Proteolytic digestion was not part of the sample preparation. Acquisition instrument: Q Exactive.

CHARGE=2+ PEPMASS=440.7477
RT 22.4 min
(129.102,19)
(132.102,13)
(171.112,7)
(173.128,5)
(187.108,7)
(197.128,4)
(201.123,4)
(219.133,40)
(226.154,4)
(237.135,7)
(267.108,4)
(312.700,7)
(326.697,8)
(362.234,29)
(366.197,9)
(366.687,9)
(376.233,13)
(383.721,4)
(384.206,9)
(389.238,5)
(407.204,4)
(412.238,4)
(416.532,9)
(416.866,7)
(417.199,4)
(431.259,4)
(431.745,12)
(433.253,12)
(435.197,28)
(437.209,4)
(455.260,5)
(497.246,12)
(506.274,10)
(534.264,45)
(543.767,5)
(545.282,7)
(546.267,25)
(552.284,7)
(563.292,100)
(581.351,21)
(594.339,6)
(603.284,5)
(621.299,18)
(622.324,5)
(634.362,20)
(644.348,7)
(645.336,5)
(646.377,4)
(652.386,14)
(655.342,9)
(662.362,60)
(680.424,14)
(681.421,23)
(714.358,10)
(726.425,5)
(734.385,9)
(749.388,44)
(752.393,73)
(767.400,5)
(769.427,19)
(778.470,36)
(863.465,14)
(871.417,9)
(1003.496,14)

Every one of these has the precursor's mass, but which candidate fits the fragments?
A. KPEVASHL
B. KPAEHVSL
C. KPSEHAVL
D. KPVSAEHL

Candidate B: KPAEHVSL.

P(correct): 99%
Assigned peaks:
ion	m/z
y1	132.10
internal-VS	187.11
y2-H2O	201.12
y2	219.13
b2	226.15
internal-HV	237.14
internal-EH	267.11
b7-H2O²⁺	366.20
b7-NH3²⁺	366.69
p-H2O²⁺	431.75
internal-PAEH	435.20
y4	455.26
internal-PAEHV	534.26
b5-H2O	545.28
b5-NH3	546.27
b5	563.29
internal-PAEHVS	621.30
a6	634.36
b6-H2O	644.35
b6-NH3	645.34
y6	655.34
b6	662.36
y7-H2O	734.39
b7	749.39
y7	752.39